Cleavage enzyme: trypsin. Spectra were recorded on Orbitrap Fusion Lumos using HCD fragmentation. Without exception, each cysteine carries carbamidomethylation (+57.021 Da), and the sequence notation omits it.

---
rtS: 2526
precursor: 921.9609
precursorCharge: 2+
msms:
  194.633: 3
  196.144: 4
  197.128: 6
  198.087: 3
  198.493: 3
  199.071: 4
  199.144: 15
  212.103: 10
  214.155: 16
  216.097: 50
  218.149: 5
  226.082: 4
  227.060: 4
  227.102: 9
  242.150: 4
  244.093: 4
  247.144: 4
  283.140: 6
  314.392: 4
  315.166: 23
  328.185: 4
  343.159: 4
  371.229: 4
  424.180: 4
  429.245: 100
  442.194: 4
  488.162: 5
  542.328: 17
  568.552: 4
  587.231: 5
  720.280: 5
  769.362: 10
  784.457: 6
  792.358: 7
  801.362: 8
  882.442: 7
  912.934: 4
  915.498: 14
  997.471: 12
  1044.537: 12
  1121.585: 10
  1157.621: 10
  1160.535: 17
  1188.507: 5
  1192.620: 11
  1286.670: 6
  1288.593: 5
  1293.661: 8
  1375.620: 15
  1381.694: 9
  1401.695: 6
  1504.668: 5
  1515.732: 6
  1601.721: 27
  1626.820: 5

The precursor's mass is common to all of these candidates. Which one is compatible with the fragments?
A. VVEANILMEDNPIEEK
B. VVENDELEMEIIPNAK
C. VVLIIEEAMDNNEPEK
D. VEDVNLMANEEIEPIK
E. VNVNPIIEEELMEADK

B = VVENDELEMEIIPNAK.

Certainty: near certain
Matched peaks:
m/z 199.144: b2
m/z 212.103: int PN
m/z 216.097: int EN-CO
m/z 218.149: y2
m/z 226.082: int EN-H2O
m/z 244.093: int EN
m/z 283.140: int PNA
m/z 315.166: y3-NH3
m/z 328.185: b3
m/z 343.159: int VEN
m/z 429.245: y4
m/z 488.162: int ENDE
m/z 542.328: y5
m/z 784.457: y7
m/z 915.498: y8
m/z 1044.537: y9
m/z 1157.621: y10
m/z 1188.507: b10
m/z 1286.670: y11
m/z 1401.695: y12
m/z 1515.732: y13